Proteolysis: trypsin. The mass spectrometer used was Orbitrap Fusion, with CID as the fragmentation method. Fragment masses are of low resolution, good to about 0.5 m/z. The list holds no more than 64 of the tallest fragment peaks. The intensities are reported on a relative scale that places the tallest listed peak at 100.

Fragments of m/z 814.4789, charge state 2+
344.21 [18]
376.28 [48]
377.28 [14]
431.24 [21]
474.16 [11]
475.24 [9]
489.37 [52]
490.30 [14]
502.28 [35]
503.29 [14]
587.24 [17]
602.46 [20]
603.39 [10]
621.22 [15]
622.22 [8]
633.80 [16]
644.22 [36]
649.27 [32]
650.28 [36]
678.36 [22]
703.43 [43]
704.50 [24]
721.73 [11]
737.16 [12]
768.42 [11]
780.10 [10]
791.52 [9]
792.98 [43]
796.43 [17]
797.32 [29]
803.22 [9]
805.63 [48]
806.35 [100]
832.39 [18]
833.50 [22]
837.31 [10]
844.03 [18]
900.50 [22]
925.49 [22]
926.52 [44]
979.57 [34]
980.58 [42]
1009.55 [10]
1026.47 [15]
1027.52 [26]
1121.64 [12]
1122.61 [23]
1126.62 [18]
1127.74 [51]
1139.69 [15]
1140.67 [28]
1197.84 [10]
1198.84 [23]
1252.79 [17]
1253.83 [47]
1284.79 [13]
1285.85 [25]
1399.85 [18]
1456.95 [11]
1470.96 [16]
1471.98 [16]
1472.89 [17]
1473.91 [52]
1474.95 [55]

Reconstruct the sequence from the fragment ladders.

For precursor m/z 814.4789 and charge 2+: neutral mass 1626.943 Da.

From a start of water plus a proton (19.018), the y ions read from the C-terminal end:
y1 376.28: +357.26 = K(+229.16)
y2 489.37: +113.09 = L/I
y3 602.46: +113.09 = L/I
y4 703.43: +100.97 = T
y5 832.39: +128.96 = E
y6 979.57: +147.18 = F
y7 1126.62: +147.05 = F
y8 1197.84: +71.22 = A
y9 1284.79: +86.95 = S
Gap from the last y ion to MH+: 343.16 = N with the terminal +229.16

b series (read from the N-terminus; start 1.007, a proton):
b1 344.21: +343.20 = N with the terminal +229.16
b2 431.24: +87.03 = S
b3 502.28: +71.04 = A
b4 649.27: +146.99 = F
b5 796.43: +147.16 = F
b6 925.49: +129.06 = E
b7 1026.47: +100.98 = T
b8 1139.69: +113.22 = L/I
b9 1252.79: +113.10 = L/I
The gap from the last b ion to the whole peptide (MH+, less water) is 357.15, which corresponds to K(+229.16)

The spectrum is assigned to [+229.1629]-NSAFFETILK[+229.1629], calculated mass 1626.939 Da. Note that the steps do not separate L from I.

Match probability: 99%
Fragment matches:
344.21: b1
376.28: y1
377.28: y1 isotope
431.24: b2
489.37: y2
502.28: b3
503.29: b3 isotope
602.46: y3
603.39: y3 isotope
649.27: b4
703.43: y4
704.50: y4 isotope
768.42: a5
796.43: b5
805.63: prec-H2O++
806.35: prec-NH3++
832.39: y5
925.49: b6
979.57: y6
1009.55: b7-NH3
1026.47: b7
1121.64: b8-H2O
1122.61: b8-NH3
1126.62: y7
1139.69: b8
1197.84: y8
1252.79: b9
1284.79: y9